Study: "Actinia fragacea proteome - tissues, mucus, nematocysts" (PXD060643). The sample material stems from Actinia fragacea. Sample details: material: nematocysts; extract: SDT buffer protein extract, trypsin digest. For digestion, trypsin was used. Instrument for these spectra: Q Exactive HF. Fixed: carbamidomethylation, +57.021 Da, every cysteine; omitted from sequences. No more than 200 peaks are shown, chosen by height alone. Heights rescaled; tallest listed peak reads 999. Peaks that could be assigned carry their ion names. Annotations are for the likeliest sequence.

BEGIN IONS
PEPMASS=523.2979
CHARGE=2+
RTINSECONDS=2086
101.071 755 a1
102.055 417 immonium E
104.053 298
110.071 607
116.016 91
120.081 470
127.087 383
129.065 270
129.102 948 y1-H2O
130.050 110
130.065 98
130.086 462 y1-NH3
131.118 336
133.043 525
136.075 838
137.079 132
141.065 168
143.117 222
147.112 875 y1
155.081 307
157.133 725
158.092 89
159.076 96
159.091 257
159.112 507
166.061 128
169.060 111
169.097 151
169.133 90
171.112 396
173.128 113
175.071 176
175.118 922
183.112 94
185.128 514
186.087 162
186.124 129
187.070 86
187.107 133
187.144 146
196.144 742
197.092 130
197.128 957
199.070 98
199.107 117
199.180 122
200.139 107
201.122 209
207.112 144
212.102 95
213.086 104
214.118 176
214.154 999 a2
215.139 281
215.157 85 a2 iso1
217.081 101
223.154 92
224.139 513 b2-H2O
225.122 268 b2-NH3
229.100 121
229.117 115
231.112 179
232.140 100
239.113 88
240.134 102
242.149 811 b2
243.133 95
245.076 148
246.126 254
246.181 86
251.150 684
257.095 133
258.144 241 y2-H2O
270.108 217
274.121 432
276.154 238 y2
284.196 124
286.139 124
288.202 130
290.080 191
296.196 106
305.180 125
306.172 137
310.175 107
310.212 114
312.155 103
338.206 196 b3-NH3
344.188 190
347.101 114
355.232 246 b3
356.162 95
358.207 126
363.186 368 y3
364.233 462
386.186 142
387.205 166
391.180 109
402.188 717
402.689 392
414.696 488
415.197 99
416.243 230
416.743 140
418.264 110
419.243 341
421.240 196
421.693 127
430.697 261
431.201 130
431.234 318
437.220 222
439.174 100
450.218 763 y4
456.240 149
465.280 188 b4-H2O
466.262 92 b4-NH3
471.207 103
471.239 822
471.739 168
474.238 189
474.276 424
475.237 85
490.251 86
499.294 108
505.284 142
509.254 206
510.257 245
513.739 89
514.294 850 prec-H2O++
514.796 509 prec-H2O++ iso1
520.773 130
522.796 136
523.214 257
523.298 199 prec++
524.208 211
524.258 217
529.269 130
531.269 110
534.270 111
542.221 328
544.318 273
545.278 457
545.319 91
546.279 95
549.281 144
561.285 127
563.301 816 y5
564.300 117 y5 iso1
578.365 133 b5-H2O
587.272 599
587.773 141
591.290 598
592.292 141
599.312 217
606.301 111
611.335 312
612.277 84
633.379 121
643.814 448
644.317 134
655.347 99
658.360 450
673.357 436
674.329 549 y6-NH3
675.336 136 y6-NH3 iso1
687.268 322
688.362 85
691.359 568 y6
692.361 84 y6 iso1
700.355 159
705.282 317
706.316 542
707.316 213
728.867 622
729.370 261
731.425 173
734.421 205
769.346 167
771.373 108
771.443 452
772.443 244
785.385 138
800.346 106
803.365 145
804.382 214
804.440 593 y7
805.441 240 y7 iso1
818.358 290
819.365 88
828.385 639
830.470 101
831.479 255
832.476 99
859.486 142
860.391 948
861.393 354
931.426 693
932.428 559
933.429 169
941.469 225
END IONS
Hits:
#1 QLLQLSSEK - 99%
Modifications: none
Elemental formula: C45H80N12O16
Calculated mass: 1044.5815 Da
Bonds covered: 7 of 8
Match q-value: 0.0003
Neutral mass: 1044.581 Da